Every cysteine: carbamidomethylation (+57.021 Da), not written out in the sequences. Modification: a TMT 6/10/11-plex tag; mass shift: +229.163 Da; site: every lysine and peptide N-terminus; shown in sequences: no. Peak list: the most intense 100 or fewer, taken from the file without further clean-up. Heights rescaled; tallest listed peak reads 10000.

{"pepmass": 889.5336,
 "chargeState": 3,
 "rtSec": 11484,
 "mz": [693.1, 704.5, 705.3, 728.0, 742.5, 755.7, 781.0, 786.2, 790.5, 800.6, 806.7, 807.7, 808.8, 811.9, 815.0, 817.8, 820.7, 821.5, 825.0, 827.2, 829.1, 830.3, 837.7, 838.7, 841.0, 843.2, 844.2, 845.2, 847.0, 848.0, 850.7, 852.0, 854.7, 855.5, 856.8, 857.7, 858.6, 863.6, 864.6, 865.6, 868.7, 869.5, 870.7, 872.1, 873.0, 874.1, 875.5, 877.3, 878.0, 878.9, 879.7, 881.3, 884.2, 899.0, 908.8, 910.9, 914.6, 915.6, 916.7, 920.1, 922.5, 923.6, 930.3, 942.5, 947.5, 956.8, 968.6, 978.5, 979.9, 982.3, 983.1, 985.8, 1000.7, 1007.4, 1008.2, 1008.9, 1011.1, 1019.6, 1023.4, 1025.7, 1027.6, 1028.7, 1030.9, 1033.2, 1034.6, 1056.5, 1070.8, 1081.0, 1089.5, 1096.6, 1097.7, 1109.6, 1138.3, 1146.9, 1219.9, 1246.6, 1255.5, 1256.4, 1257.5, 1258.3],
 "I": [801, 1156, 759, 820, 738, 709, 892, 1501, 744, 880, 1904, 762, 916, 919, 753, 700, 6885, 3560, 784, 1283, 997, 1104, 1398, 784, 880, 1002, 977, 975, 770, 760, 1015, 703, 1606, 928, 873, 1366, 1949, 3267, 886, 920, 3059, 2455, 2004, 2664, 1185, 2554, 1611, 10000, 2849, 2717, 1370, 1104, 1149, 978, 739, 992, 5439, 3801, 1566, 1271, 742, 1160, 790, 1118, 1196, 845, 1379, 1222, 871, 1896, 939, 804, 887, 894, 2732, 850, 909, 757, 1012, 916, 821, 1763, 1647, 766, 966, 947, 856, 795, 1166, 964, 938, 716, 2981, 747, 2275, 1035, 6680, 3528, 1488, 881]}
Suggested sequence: YGGTFQNVSVKLPITLNK
Certainty: 0.95
Other contenders: -
Modified residues: only the fixed ones
Calculated monoisotopic mass: 2665.5776 Da
Precursor error: +0.5 ppm
Intensity explained: 22%
Backbone bonds with an ion: 6 of 17
Source protein: AP-2 complex subunit alpha-2 (Ap2a2, P18484)
Residues: 807-824
Protein's organism: Rattus norvegicus
Measured neutral mass: 2665.579 Da
Matched peaks: 704.5 -> y_4 | 742.5 -> y_9²⁺ | 786.2 -> y_10²⁺ | 820.7 -> b_11²⁺ | 877.3 -> b_12²⁺ | 914.6 -> y_6 | 915.6 -> y_6 M+1 | 956.8 -> y_13²⁺ | 982.3 -> b_14²⁺ | 1027.6 -> y_7 | 1096.6 -> b_8

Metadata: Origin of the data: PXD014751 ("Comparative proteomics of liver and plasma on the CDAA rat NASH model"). Organism of origin: Rattus norvegicus. Recorded for this sample: strain: Han Wistar (RjHan:WI); time: 12 weeks on diet; diet: CDAA and CSAA animals mixed in one TMT plex. Peptides were generated by digestion with trypsin. Peptides were fragmented with CID and the spectra were recorded on Orbitrap Fusion Lumos. Expect fragment mass errors of up to 0.5 m/z.